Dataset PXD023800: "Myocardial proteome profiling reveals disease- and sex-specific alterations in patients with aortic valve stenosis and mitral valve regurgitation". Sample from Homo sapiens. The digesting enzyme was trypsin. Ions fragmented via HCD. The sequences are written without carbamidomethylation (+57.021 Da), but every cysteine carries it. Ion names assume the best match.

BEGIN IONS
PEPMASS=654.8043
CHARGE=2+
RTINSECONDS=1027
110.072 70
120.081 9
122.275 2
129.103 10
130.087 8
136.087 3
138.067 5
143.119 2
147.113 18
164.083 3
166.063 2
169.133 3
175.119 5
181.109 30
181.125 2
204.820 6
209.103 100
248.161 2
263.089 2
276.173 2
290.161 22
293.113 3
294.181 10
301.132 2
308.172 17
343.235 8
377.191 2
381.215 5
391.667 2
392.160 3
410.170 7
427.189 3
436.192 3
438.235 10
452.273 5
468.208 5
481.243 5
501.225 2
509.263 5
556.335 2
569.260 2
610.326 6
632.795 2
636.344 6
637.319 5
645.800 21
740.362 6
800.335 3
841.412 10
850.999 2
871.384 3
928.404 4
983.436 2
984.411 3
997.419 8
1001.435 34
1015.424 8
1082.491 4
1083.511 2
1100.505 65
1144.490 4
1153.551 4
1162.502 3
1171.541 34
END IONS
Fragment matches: none
Ranking: not identified